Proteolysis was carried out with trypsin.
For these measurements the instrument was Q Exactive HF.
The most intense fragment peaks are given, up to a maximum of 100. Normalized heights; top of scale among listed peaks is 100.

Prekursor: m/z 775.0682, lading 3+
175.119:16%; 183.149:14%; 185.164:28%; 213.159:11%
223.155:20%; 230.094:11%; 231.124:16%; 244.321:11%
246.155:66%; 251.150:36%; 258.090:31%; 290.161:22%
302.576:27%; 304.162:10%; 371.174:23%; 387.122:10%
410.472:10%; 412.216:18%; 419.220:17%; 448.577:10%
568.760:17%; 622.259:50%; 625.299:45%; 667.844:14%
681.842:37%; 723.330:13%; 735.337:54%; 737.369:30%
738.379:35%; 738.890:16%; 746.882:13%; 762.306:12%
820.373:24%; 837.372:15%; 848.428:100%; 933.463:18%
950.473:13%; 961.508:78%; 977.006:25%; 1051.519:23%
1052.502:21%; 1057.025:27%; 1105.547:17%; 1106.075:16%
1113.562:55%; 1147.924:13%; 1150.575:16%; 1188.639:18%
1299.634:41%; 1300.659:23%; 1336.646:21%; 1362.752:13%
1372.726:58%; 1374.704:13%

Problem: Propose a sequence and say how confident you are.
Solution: {"IPC[Carbamidomethyl]LSDKHPSNIILLTC[Carbamidomethyl]DAR": "99%"}

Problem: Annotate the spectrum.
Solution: y1 = 175.119, y2 = 246.155, y5 = 622.259, y6 = 735.337, y7 = 848.428, y8 = 961.508, y10 = 1188.639, y12 = 1372.726, y17 2+ = 977.006, y18 2+ = 1057.025, y19 2+ = 1105.547, y19 3+ = 737.369, b3 = 371.174, b11 2+ = 625.299, b12 2+ = 681.842, b13 2+ = 738.379, y13-NH3 2+ = 746.882, b8-H2O = 933.463, a2 = 183.149, int(PC[Carbamidomethyl]-CO) = 230.094, int(PC[Carbamidomethyl]) = 258.090, int(PSNI) = 412.216